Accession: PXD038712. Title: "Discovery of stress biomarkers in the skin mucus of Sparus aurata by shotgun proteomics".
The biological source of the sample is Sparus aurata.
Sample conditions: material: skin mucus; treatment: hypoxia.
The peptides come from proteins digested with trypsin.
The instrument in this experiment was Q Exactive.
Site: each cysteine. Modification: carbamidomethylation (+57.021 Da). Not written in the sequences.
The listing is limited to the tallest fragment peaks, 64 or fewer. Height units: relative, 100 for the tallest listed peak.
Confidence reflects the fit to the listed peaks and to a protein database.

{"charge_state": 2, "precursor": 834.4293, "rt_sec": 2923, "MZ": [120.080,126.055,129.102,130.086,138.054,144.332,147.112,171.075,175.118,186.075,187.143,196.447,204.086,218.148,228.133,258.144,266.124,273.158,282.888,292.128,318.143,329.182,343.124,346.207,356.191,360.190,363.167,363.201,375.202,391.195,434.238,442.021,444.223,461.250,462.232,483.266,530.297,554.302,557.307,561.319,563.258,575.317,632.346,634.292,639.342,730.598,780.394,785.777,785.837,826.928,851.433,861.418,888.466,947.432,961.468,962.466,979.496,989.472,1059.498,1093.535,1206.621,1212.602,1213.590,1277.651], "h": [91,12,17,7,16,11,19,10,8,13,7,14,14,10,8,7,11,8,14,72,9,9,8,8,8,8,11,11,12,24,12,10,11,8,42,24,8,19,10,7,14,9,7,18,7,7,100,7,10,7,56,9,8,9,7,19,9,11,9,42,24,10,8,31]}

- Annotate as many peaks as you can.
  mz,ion
120.080,immonium F
129.102,y1-H2O
130.086,y1-NH3
147.112,y1
218.148,y2
228.133,LN internal
266.124,HQ internal
292.128,b3
329.182,y3-NH3
346.207,y3
356.191,LNQ internal
363.201,a4
375.202,GFVA internal
391.195,b4
434.238,a5
444.223,b5-H2O
462.232,b5
483.266,y4
554.302,y5
557.307,b6-H2O
563.258,PEAHQ internal
575.317,b6
634.292,PEAHQA internal
780.394,y7
851.433,y8
888.466,b9
961.468,y9-H2O
962.466,y9-NH3
979.496,y9
1093.535,y10
1206.621,y11
1277.651,y12

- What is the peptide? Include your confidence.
  SGFVALNQAPEAHQAK (confidence 0.99)

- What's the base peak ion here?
  m/z 780.394: y7, the last 7 residues (PEAHQAK), charge 1+.